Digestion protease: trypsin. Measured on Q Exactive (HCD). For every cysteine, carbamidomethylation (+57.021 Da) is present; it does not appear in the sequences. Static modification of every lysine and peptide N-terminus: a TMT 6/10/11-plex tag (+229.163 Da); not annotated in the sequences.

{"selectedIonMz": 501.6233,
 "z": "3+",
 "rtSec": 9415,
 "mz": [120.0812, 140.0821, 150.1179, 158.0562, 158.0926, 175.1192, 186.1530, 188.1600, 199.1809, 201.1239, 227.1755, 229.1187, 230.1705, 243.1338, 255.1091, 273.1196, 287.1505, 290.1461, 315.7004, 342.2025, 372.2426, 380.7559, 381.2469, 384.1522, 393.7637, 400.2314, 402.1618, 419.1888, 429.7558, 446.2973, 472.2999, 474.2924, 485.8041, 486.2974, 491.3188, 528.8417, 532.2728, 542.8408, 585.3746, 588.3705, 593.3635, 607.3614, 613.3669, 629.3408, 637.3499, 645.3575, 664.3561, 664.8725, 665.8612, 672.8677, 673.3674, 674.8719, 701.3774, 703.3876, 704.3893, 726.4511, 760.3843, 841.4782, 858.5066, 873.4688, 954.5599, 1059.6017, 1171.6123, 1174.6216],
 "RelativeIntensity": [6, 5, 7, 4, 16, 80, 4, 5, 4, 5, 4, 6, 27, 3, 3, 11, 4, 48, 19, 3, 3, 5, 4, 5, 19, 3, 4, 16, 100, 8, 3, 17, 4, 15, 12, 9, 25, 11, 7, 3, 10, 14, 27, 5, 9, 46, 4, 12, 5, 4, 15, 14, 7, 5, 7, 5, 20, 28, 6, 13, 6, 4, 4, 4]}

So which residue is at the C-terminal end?
R, that is, arginine.

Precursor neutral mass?
With 1.00728 as the proton mass, (m/z − 1.00728) × 3 = 1501.848 Da.

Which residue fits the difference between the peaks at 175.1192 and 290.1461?
A gap of 115.0269 fits aspartate (D), residue mass 115.0269.

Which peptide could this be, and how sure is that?
PFRLDLLEDR
Probability: 99%

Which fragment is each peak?
  120.0812 imm. F
  158.0926 y1-NH3
  175.1192 y1
  199.1809 internal LL-CO
  201.1239 internal LD-CO
  227.1755 internal LL
  229.1187 internal LD
  230.1705 intact tag
  243.1338 internal LE
  273.1196 y2-NH3
  290.1461 y2
  315.7004 b3++
  342.2025 internal LDL
  372.2426 b4++
  402.1618 y3-NH3
  419.1888 y3
  429.7558 b5++
  446.2973 a2
  474.2924 b2
  486.2974 b6++
  532.2728 y4
  542.8408 b7++
  607.3614 b8++
  613.3669 b3-NH3
  645.3575 y5
  664.8725 b9++
  726.4511 b4-NH3
  760.3843 y6
  841.4782 b5-NH3
  858.5066 b5
  873.4688 y7
  954.5599 b6-NH3